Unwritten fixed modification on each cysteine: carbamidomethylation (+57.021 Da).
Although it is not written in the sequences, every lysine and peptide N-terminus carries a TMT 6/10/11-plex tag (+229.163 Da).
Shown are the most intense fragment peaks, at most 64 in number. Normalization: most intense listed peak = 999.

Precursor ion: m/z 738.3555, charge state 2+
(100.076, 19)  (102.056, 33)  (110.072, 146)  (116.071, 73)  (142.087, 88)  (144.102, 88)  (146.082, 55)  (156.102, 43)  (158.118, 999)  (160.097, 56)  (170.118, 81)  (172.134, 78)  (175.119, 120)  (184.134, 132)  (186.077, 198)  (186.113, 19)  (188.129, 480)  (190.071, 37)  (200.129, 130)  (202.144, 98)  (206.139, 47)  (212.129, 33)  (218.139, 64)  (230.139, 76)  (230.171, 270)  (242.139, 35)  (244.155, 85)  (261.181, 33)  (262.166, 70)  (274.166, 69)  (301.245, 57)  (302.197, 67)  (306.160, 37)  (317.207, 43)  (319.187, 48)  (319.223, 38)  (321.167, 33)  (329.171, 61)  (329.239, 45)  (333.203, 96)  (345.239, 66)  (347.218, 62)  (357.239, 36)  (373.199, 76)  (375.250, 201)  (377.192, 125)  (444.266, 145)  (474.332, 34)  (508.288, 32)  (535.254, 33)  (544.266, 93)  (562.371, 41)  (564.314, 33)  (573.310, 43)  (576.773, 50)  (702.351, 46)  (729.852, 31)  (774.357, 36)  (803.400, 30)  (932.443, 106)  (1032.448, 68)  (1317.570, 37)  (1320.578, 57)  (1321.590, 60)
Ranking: {"VDEETEHTMR": "99%"}
Modifications: only the fixed ones
Molecular formula: C57[13C]4H99N16[15N]O23S
Theoretical neutral mass: 1474.6925 Da
Mass error: +2.7 ppm
Bonds covered: 9 of 9
Protein match: Collagen alpha-1(XII) chain (Col12a1, Q60847)
Residues: 1004-1013
Species: Mus musculus
Precursor neutral mass: 1474.696 Da
Fragment ions:
102.06  E immonium
110.07  H immonium
175.12  y1
230.17  tag ion
301.25  a1
306.16  y2
329.24  b1
444.27  b2
535.25  b7^2+
544.27  y4
573.31  b3
576.77  b8-H2O^2+
702.35  b4
774.36  y6
803.40  b5
932.44  b6
1032.45  y8

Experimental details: Organism(s): Mus musculus. Sample conditions: strain: C57BL/6 background; material: tibialis anterior muscle; health: mixed: healthy and Duchenne muscular dystrophy models; time: 16 weeks of age; multiplexed genotypes: wild type, mdx, mdx52 (3 mice each); fraction: IEF fraction 40. Protease used: trypsin. How were the spectra acquired? On Q Exactive, using HCD.